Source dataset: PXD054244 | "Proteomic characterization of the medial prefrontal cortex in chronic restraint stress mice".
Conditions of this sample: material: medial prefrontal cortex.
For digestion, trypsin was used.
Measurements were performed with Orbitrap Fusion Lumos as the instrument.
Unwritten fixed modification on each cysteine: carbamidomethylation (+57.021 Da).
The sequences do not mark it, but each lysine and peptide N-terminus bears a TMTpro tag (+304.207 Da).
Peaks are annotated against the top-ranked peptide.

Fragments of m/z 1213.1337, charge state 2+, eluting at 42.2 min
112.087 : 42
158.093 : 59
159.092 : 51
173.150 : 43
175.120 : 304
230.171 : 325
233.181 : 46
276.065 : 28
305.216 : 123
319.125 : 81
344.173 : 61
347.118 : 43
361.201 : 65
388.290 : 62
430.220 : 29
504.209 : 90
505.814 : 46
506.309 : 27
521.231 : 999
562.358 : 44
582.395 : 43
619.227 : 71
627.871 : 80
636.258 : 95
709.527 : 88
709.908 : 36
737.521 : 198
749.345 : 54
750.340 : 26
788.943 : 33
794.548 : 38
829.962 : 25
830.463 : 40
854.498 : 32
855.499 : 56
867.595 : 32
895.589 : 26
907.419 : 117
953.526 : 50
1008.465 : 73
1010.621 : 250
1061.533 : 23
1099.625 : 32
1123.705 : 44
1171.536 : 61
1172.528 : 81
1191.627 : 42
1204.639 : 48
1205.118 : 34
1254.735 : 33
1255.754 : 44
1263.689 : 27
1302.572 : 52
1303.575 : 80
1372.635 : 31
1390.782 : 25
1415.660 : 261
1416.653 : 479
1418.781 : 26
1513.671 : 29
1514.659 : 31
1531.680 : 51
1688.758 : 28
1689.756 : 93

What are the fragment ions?
ion	m/z
y1	175.120
y2	361.201
y3	521.231
y4	636.258
y5	749.345
y7	907.419
y8	1008.465
y9	1171.536
y10	1302.572
y11	1415.660
y14	1688.758
b1	737.521
b2	794.548
b3	895.589
b4	1010.621
b5	1123.705
b6	1254.735
y1-NH3	158.093
y2-NH3	344.173
y3-NH3	504.209
y4-NH3	619.227
y12-NH3	1513.671
b10-H2O++	829.962
b10-NH3++	830.463
a1	709.527
a3	867.595
prec-NH3++	1204.639
internal DC	276.065
internal CW-CO	319.125
internal CW	347.118
R-NH3 immonium	112.087
W immonium	159.092
intact tag	305.216
y10 13C	1303.575

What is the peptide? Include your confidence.
KGTDIMYTGTLDCWR
Conf.: very strong

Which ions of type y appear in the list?
y1, y2, y3, y4, y5, y7, y8, y9, y10, y11 and y14.